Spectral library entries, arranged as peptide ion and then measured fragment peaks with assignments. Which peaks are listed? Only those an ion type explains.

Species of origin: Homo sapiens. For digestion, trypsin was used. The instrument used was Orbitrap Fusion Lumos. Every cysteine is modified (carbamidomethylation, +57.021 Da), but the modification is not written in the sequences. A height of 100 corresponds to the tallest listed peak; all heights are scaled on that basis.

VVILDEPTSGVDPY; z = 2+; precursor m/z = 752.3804
136.075|5 = imm(Y)
171.149|11 = a2
182.081|5 = y1
185.092|10 = internal DP-CO
199.143|17 = b2
201.123|6 = internal LD-CO
213.086|7 = internal DP
213.160|3 = internal VI
229.118|4 = internal LD
279.134|100 = y2
312.228|12 = b3
342.203|10 = internal ILD
394.162|17 = y3
425.316|4 = b4
557.258|32 = internal PTSGVD
669.383|5 = b6
Chance of being right: 99%

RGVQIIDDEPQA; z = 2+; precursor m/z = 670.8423
198.125|6 = internal PQ-CO
201.087|6 = y2-NH3
214.157|8 = internal QI-CO
218.112|5 = y2
226.118|44 = internal PQ
242.150|7 = internal QI
298.140|17 = y3-NH3
315.166|51 = y3
426.199|5 = y4-H2O
441.257|7 = b4
554.341|15 = b5
639.427|6 = a6
667.424|16 = b6
782.448|19 = b7
897.477|46 = b8
1026.520|100 = b9
Chance of being right: 99%

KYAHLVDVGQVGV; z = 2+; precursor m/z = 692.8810
136.076|7 = imm(Y)
157.097|17 = y2-H2O
175.108|29 = y2
186.088|23 = internal GQ
215.103|10 = internal VD
274.177|22 = y3
285.157|17 = internal VGQ
414.226|18 = b7^2
463.760|16 = b8^2
492.270|15 = b9^2
500.262|19 = b4
547.786|9 = b10-NH3^2
556.300|69 = b10^2
605.835|18 = b11^2
613.347|22 = b5
684.375|18 = p-NH3^2
712.416|28 = b6
827.440|36 = b7
926.511|40 = b8
983.529|46 = b9
1111.589|100 = b10
1210.651|11 = b11
Chance of being right: 99%

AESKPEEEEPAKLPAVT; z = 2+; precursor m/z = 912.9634
169.097|44 = internal PA
198.124|17 = internal SK-H2O
201.086|12 = b2
216.134|100 = internal SK
219.134|14 = y2
268.166|52 = internal PAV
288.119|10 = b3
297.192|21 = internal PAK
356.147|10 = internal PEE
387.225|80 = y4
398.205|12 = b4-H2O
410.277|15 = internal PAKL
416.216|9 = b4
500.308|16 = y5
614.232|21 = internal PEEEE
628.405|9 = y6
719.859|12 = b13^2
796.495|18 = y8
803.902|10 = b15^2
853.440|16 = b16^2
900.398|11 = b8
903.967|12 = p-H2O^2
1029.442|49 = b9
1197.530|26 = b11
1325.632|36 = b12
1409.724|63 = y13
1420.702|36 = b13-H2O
1438.715|63 = b13
Chance of being right: 99%

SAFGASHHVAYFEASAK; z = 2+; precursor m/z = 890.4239
147.112|100 = y1
218.148|58 = y2
305.181|56 = y3
376.219|96 = y4
483.231|53 = b10^2
505.261|49 = y5
702.812|85 = b13^2
738.342|61 = b14^2
795.346|62 = b8
886.428|87 = y8
894.406|94 = b9
1122.556|82 = y10
1404.610|94 = b13
Chance of being right: 99%